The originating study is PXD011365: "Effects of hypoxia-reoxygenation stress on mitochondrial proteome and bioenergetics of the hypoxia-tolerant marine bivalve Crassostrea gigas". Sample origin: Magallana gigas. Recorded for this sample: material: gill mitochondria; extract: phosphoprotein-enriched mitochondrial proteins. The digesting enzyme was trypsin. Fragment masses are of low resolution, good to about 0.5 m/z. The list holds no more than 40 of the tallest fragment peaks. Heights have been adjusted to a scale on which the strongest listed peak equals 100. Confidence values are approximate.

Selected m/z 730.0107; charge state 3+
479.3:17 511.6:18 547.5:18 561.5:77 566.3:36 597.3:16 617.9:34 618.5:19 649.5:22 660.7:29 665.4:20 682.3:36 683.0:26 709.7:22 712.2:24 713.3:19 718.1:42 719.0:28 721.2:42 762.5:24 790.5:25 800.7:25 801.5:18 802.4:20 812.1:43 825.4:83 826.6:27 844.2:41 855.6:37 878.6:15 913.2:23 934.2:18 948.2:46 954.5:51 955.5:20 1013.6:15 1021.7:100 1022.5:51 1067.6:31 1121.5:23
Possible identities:
1. IGHIDPNC[Carbamidomethyl]DVIEC[Carbamidomethyl]VSNAFK (confident)
PTMs: carbamidomethylation on C8 and carbamidomethylation on C13
Error: +0.6 ppm
Bonds covered: 10 of 18
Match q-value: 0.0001
Observed mass: 2187.010 Da
Order not shown by the fragments: I1-N7, C8-D9, N16-A17
Explained peaks: y4 at 479.3 | b9^2 at 511.6 | b10^2 at 561.5 | y5 at 566.3 | b11^2 at 617.9 | y6 at 665.4 | b12^2 at 682.3 | y12^2 at 721.2 | b13^2 at 762.5 | b14^2 at 812.1 | y7 at 825.4 | y7+i at 826.6 | b15^2 at 855.6 | b17^2 at 948.2 | y8 at 954.5 | y8+i at 955.5 | b18^2 at 1021.7 | y9 at 1067.6 | b10 at 1121.5